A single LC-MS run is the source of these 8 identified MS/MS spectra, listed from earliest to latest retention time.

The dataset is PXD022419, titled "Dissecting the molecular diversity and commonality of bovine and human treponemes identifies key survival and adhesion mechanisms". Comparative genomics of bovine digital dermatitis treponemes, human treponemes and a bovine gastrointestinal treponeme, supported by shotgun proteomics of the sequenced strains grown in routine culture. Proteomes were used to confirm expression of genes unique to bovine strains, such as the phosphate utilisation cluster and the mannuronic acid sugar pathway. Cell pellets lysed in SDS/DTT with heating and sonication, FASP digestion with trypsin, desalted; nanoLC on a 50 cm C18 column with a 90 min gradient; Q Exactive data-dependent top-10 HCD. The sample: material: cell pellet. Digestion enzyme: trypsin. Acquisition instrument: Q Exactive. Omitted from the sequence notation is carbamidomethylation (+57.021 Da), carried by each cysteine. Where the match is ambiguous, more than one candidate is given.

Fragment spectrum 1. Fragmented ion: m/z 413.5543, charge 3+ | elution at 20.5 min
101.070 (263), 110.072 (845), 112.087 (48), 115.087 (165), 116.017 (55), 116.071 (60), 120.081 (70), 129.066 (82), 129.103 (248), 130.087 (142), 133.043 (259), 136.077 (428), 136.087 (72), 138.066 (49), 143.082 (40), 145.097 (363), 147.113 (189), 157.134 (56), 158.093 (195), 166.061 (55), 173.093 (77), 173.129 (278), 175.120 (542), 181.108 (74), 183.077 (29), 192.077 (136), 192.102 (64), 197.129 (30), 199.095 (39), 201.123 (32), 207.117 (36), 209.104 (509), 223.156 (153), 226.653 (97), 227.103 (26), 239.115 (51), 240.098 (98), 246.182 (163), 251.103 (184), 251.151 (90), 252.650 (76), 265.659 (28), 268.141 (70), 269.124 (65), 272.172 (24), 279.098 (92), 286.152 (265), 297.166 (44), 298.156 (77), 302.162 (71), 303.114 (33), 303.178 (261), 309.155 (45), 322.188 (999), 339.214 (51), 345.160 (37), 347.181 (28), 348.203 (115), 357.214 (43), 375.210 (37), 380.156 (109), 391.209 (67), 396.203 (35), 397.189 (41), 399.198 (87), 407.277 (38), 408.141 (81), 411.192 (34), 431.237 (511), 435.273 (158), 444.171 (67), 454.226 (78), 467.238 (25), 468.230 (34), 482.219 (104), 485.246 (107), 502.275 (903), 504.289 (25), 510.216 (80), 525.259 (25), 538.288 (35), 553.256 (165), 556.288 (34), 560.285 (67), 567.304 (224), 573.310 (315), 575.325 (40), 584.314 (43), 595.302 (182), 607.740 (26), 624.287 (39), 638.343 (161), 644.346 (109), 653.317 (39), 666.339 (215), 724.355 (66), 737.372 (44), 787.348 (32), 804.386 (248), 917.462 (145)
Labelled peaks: y1 +R 175.12 | y2 +Q 303.18 | y3 +Q 431.24 | y4 +A 502.28 | y5 +A 573.31 | y6 +A 644.35 | y7 +C 804.39 | y8 +I 917.46 | b3 +IAH 322.19 | b4 +I 435.27 | b5 +C 595.30 | b5++ 298.16 | b6 +A 666.34 | b7 +A 737.37 | y1-NH3 158.09 | y2-NH3 286.15 | y4-NH3 485.25 | y5-NH3 556.29 | y7-NH3 787.35 | a2 157.13 | a4 407.28 | a6 638.34 | AA-CO internal 115.09 | AA internal 143.08 | AH-CO internal 181.11 | AH internal 209.10 | HI-CO internal 223.16 | HI internal 251.15 | CAA internal 303.11 | ICA internal 345.16 | AAQQ internal 399.20 | AHIC internal 482.22 | imm Q 101.07 | imm H 110.07 | imm R-NH3 112.09 | imm C(cam) 133.04
Suggested sequence: IAHICAAAQQR
Reliability: secure, 99%
Mods: only the fixed ones | Chemical formula: C51H87N19O15S | Monoisotopic mass: 1237.6350 Da | From protein: Alpha-2-macroglobulin domain-containing protein (HMPREF9195_01660, A0AA87NR55) | Precursor neutral mass: 1237.641 Da | Residues whose order the peaks leave open: I1-H3

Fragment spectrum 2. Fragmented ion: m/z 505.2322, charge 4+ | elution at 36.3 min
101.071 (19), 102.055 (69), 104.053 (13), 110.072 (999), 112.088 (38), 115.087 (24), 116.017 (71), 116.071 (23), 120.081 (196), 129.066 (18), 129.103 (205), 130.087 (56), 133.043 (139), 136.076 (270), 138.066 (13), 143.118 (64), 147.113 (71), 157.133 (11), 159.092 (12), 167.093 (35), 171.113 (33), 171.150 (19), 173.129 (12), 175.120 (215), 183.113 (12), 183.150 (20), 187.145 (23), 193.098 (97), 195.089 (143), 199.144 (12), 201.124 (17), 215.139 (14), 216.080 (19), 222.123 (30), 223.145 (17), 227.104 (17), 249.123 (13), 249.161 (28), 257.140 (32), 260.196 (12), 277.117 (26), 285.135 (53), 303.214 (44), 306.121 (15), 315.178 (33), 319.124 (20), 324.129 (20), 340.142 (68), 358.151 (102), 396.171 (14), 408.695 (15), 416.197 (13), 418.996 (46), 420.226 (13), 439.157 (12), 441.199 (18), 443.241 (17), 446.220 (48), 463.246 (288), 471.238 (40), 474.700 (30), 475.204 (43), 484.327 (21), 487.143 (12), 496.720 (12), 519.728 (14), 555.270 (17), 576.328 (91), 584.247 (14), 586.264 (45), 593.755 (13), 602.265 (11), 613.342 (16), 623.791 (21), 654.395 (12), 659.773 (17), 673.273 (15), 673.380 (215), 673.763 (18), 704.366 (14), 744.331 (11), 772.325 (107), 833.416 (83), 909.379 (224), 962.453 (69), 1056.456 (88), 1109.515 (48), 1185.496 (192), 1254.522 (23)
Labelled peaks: y1 +R 175.12 | y2 +K 303.21 | y3 +C 463.25 | y4 +L 576.33 | y5 +P 673.38 | y6 +C 833.42 | y7 +E 962.45 | y8 +F 1109.52 | y8++ 555.27 | y9++ +H 623.79 | y9+++ 416.20 | b2 +HG 195.09 | b3 +Y 358.15 | b4 +I 471.24 | b5 +D 586.26 | b7 +GE 772.33 | b8 +H 909.38 | b9 +F 1056.46 | b10 +E 1185.50 | b11++ +C 673.27 | y3-NH3 446.22 | y6-NH3++ 408.70 | b3-H2O 340.14 | b9-H2O++ 519.73 | b10-H2O++ 584.25 | a2 167.09 | a4 443.24 | a7 744.33 | FE-CO internal 249.12 | HF-CO internal 257.14 | FE internal 277.12 | HF internal 285.14 | GEH-H2O internal 306.12 | GEH internal 324.13 | DGEH internal 439.16 | imm E 102.06 | imm H 110.07 | imm R-NH3 112.09 | imm F 120.08 | imm C(cam) 133.04 | imm Y 136.08
Suggested sequence: HGYIDGEHFECPLCKR
Reliability: secure, 99%
Mods: only the fixed ones | Chemical formula: C87H128N26O26S2 | Monoisotopic mass: 2016.8935 Da | From protein: Anaerobic ribonucleoside-triphosphate reductase (HMPREF9195_01533, A0AA87NR67) | Precursor neutral mass: 2016.900 Da | Residues whose order the peaks leave open: H1-G2, G6-E7

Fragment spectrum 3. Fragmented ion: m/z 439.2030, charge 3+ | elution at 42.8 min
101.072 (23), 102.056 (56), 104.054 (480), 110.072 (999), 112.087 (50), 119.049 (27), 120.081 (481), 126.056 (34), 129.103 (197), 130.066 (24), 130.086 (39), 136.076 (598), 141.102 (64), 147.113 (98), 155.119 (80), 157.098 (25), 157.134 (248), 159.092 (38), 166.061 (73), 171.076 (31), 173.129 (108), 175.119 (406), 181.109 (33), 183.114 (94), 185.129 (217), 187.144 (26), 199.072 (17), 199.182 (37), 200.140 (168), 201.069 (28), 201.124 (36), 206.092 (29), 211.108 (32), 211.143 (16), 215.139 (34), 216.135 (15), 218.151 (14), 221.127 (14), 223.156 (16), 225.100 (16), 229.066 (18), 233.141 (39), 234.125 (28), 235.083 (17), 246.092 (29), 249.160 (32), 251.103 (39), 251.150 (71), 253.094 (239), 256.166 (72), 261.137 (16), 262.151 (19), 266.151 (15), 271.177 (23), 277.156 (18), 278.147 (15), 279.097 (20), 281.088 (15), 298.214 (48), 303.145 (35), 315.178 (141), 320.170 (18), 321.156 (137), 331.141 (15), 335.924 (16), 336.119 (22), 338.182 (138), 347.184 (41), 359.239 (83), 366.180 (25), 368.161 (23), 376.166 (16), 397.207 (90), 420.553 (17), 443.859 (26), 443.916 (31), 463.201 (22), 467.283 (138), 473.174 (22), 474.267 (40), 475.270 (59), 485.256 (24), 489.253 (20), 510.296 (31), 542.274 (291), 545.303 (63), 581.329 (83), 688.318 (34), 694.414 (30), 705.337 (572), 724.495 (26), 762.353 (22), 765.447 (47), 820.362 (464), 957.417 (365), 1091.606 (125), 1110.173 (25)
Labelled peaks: y1 +R 175.12 | y2 +Y 338.18 | y3 +F 485.26 | y4 +G 542.27 | y5 +Y 705.34 | y6 +D 820.36 | y7 +H 957.42 | b2 +MN 246.09 | y2-H2O 320.17 | y2-NH3 321.16 | y5-NH3 688.32 | b2-NH3 229.07 | IH-CO internal 223.16 | HD-CO internal 225.10 | DY-CO internal 251.10 | IH internal 251.15 | HD internal 253.09 | DY internal 279.10 | DYG internal 336.12 | IHD internal 366.18 | YGF internal 368.16 | imm M 104.05 | imm H 110.07 | imm R-NH3 112.09 | imm F 120.08 | imm Y 136.08
Suggested sequence: MNIHDYGFYR
Reliability: secure, 99%
Mods: none | Chemical formula: C60H82N16O16S | Monoisotopic mass: 1314.5815 Da | From protein: Glutamine-dependent NAD(+) synthetase (HMPREF9195_01503, A0AA87NR30) | Precursor neutral mass: 1314.587 Da | Residues whose order the peaks leave open: M1-N2
Further peaks fit a co-eluting peptide: IAIALYSK, charge 2, m/z 439.77; its peaks: y1 147.11 | b2 185.13 | b3 298.21 | y3 397.21 | y4 510.30 | y5 581.33 | y6 694.41

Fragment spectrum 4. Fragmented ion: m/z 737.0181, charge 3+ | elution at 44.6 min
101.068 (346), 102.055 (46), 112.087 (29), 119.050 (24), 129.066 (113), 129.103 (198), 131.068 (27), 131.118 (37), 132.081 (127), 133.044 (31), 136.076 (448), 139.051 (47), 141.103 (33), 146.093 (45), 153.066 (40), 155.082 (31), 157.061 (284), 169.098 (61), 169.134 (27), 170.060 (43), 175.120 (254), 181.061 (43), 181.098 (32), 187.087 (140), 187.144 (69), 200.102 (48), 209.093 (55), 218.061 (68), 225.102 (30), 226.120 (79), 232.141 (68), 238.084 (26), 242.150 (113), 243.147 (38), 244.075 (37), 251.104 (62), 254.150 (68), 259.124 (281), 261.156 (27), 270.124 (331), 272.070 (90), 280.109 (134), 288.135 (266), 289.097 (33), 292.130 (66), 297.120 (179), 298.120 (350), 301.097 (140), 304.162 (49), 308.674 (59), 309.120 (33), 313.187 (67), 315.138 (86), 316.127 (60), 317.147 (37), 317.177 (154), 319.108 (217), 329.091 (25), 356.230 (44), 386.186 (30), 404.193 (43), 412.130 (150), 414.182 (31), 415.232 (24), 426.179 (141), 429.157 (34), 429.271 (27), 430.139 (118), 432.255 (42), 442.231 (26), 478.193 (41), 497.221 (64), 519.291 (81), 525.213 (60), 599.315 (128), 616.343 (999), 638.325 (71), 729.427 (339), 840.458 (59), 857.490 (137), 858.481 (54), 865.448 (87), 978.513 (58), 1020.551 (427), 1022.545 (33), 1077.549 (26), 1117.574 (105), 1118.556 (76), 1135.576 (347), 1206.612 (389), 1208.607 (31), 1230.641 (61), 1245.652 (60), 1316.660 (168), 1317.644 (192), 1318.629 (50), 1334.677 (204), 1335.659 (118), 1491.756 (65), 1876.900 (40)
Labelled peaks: y1 +R 175.12 | y2 +E 304.16 | y3 +K 432.26 | y4 +S 519.29 | y5 +P 616.34 | y5++ 308.67 | y6 +L 729.43 | y7 +Q 857.49 | y8 +Y 1020.55 | y9 +D 1135.58 | y10 +A 1206.61 | y11 +Q 1334.68 | b2 +EW 316.13 | y3-NH3 415.23 | y5-NH3 599.32 | y7-NH3 840.46 | y9-H2O 1117.57 | y9-NH3 1118.56 | y11-H2O 1316.66 | y11-NH3 1317.64 | y16-NH3 1876.90 | b2-H2O 298.12 | b3-H2O 426.18 | a1 102.06 | a2 288.14 | QA internal 200.10 | CG internal 218.06 | IQ internal 242.15 | QC internal 289.10 | YQ internal 292.13 | CGT-H2O internal 301.10 | IQA internal 313.19 | CGT internal 319.11 | PSKE internal 442.23 | QADY internal 478.19 | imm R-NH3 112.09 | imm C(cam) 133.04 | imm Y 136.08
Suggested sequence: EWQCGTIQADYQLPSKER
Reliability: secure, 99%
Mods: only the fixed ones | Chemical formula: C95H145N27O32S | Monoisotopic mass: 2208.0270 Da | From protein: Threonine--tRNA ligase (thrS, A0AA87NLQ4) | Precursor neutral mass: 2208.032 Da | Residues whose order the peaks leave open: E1-W2, Q3-I7

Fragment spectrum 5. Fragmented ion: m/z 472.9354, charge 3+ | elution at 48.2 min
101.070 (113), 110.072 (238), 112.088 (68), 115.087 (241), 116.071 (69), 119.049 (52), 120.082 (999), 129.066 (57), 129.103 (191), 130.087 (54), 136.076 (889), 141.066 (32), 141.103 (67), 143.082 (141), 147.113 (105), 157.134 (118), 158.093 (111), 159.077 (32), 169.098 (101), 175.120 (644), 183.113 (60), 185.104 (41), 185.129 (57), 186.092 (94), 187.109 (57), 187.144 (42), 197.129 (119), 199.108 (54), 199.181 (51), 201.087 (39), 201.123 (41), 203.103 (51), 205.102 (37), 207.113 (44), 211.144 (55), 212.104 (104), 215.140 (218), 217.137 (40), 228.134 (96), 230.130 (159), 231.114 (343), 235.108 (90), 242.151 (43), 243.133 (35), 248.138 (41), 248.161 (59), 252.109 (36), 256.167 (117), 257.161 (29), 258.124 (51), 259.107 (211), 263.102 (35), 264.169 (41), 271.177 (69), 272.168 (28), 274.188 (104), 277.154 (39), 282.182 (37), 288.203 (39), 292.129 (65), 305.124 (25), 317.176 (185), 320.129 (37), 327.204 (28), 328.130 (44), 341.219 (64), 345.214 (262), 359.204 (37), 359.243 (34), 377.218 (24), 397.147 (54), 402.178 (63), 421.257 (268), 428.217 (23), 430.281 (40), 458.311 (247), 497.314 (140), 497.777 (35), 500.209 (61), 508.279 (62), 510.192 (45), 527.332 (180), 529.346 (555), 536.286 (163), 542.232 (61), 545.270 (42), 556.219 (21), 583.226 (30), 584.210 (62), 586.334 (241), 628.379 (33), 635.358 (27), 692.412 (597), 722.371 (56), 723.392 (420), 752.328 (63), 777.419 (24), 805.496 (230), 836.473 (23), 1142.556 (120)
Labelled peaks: y1 +R 175.12 | y3 +IA 359.24 | y4 +A 430.28 | y5 +P 527.33 | y5++ 264.17 | y7 +SY 777.42 | b2 +VQ 228.13 | b4 +AE 428.22 | y1-NH3 158.09 | y11-H2O++ 586.33 | a3 271.18 | imm Q 101.07 | imm R-NH3 112.09 | imm Y 136.08
Suggested sequence: VQAEVISYPAIAR
Reliability: probable, 95%
Mods: none | Chemical formula: C64H105N17O19 | Monoisotopic mass: 1415.7773 Da | From protein: Efflux transporter, RND family, MFP subunit (HMPREF9195_01036, A0AA87NSP7) | Precursor neutral mass: 1415.784 Da | Residues whose order the peaks leave open: V1-Q2, A3-E4, V5-I6, S7-Y8, I11-A12

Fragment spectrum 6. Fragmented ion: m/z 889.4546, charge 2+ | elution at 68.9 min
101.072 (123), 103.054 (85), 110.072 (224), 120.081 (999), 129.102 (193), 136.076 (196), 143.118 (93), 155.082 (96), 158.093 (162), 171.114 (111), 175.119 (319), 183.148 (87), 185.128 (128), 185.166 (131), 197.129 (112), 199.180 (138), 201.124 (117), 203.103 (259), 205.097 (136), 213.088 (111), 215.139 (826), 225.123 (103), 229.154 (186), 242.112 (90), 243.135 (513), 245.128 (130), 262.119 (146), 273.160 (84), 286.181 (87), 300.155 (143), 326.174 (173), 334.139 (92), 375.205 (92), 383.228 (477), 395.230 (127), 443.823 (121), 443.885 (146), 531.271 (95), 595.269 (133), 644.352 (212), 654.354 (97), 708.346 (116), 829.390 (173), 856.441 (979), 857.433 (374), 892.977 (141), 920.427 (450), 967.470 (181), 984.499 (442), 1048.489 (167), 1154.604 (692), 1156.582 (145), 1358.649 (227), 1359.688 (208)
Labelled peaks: y1 +R 175.12 | y4 +IM[Oxidation]C 595.27 | y5 +I 708.35 | y7 +PD 920.43 | y8 +Q 1048.49 | b2 +EL 243.14 | y1-NH3 158.09 | y4-CH4SO 531.27 | y5-CH4SO 644.35 | y10-CH4SO 1154.60 | b2-H2O 225.12 | b4-H2O 395.23 | a2 215.14 | GFG internal 262.12 | LGFG internal 375.21 | imm Q 101.07 | imm F 120.08
Suggested sequence: ELLGFGIQPDIIM[Oxidation]CR
Reliability: probable, 90%
Mods: oxidation on M13 | Chemical formula: C78H128N20O23S2 | Monoisotopic mass: 1776.8903 Da | Precursor neutral mass: 1776.895 Da | Residues whose order the peaks leave open: E1-L2, L3-I7, P9-D10, I12-C14

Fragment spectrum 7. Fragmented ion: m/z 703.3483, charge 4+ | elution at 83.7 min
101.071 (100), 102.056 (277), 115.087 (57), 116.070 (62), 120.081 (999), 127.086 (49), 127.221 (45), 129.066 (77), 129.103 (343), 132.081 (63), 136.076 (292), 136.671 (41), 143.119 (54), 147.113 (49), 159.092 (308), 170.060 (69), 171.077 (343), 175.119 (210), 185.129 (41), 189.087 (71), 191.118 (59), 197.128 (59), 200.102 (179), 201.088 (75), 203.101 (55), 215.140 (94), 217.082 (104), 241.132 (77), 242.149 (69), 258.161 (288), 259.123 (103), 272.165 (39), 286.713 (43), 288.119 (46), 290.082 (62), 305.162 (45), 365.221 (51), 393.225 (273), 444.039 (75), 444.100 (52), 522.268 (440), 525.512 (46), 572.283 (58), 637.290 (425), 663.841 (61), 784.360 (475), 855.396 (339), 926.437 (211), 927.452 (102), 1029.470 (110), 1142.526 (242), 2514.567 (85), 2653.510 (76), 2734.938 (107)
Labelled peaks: y1 +R 175.12 | y3 +AF 393.23 | y4 +E 522.27 | y5 +D 637.29 | y6 +F 784.36 | y7 +A 855.40 | y8 +A 926.44 | b8 1029.47 | b9 +L 1142.53 | b11++ +LA 663.84 | y2-NH3 305.16 | a2 258.16 | TS-H2O internal 171.08 | LA internal 185.13 | TS internal 189.09 | IT-H2O internal 197.13 | AQ internal 200.10 | EA internal 201.09 | IT internal 215.14 | SE internal 217.08 | QI internal 242.15 | SEA internal 288.12 | imm Q 101.07 | imm E 102.06 | imm F 120.08 | imm W 159.09
Suggested sequence: WVNEKNEELLAQITSEAAFDEAFR
Reliability: probable, 90%
Mods: none | Chemical formula: C125H188N32O42 | Monoisotopic mass: 2809.3559 Da | From protein: Solute-binding protein family 5 domain-containing protein (HMPREF9195_01701, A0AA87NNS8) | Precursor neutral mass: 2809.364 Da | Residues whose order the peaks leave open: W1-E8, L10-A11, Q12-E16, A22-F23

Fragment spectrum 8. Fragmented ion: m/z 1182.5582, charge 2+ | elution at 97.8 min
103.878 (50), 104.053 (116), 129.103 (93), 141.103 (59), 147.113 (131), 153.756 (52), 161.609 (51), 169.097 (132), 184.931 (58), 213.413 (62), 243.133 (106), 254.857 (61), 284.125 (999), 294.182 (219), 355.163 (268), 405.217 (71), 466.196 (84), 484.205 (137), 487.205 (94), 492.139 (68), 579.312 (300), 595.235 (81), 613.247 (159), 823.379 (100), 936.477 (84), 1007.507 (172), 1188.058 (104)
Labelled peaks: y1 +K 147.11 | y2 +F 294.18 | y5 +GVE 579.31 | y7 +ED 823.38 | y8 +L 936.48 | y9 +A 1007.51 | b4 487.21 | y1-H2O 129.10 | y3-H2O 405.22 | PAD internal 284.13 | PADA internal 355.16 | PADAE internal 484.21 | PADAEE internal 613.25 | imm M 104.05
Suggested sequence: [Gln->pyro-Glu]-QFMPADAEELELALEDGVEFK
Reliability: probable, 90%
Mods: cyclisation to pyroglutamate on the N-terminus | Chemical formula: C106H158N22O37S | Monoisotopic mass: 2363.0879 Da | From protein: 4Fe-4S ferredoxin-type domain-containing protein (HMPREF9195_02062, A0AA87TFS3) | Precursor neutral mass: 2363.102 Da | Residues whose order the peaks leave open: Q1-P4, A5-L12, E15-D16, G17-E19